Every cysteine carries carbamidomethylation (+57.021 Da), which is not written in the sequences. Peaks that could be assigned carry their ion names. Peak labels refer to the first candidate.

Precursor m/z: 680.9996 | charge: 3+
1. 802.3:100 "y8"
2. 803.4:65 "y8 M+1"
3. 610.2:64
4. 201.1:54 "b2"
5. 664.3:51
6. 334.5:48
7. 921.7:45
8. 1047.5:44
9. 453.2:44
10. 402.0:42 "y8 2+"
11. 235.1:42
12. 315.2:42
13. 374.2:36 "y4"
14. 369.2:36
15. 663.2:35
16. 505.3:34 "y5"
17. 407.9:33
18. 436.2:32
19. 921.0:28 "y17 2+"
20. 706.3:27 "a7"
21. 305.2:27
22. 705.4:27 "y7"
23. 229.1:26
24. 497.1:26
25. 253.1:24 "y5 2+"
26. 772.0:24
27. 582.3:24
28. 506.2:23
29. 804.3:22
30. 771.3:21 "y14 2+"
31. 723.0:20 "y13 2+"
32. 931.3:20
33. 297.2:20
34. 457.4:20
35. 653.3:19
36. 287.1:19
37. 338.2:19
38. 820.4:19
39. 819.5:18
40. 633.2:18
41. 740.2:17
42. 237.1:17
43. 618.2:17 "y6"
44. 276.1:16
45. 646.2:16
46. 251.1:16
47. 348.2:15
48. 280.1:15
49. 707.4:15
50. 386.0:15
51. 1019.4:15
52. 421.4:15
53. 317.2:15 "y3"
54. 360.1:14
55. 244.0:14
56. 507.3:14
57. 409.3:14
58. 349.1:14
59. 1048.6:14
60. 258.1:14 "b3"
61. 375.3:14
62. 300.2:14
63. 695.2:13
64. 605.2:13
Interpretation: AEGQNPHVNYEPSIMGGLK (very high)
Chemical formula: C88H137N25O29S | Calculated monoisotopic mass: 2039.9735 Da

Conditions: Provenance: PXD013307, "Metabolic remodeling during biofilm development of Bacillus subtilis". organism=Bacillus subtilis subsp. subtilis NCIB 3610 = ATCC 6051 = DSM 10. Conditions of this sample: strain: NCIB 3610; material: pellicle biofilm cells; time: 32 h. Protease: trypsin. MS2 fragmentation method: HCD. Low-resolution MS/MS; allow 0.5 m/z on fragment masses.